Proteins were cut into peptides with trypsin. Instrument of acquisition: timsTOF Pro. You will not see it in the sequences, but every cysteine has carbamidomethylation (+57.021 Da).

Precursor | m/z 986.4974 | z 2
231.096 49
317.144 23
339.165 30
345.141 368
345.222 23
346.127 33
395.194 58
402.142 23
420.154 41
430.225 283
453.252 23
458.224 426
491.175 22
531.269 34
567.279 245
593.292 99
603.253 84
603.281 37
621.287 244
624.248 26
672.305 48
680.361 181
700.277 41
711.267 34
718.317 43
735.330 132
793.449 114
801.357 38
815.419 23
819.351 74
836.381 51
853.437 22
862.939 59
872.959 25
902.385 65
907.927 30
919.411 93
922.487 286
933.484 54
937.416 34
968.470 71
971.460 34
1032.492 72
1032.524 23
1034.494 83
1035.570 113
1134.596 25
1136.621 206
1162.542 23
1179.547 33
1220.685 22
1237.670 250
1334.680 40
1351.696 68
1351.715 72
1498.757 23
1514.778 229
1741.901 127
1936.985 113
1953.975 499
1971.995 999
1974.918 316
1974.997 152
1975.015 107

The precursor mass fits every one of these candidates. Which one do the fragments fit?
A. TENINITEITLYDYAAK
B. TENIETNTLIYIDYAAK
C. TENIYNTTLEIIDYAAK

C fits best. Compare the matched b and y ions: 6 for A, 7 for B and 18 for C.

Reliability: 99%
Interpreted peaks:
231.10 b2+
317.14 a3+
345.14 b3+
458.22 b4+
567.28 y5+
593.29 a5+
603.28 b5-H2O+
621.29 b5+
680.36 y6+
735.33 b6+
793.45 y7+
819.35 b7-NH3+
836.38 b7+
862.94 y15-NH3++
919.41 b8-H2O+
922.49 y8+
937.42 b8+
1032.49 b9-H2O+
1035.57 y9+
1136.62 y10+
1162.54 b10-NH3+
1179.55 b10+
1237.67 y11+
1334.68 y12-NH3+
1351.72 y12+
1514.78 y13+
1741.90 y15+
1972.00 p+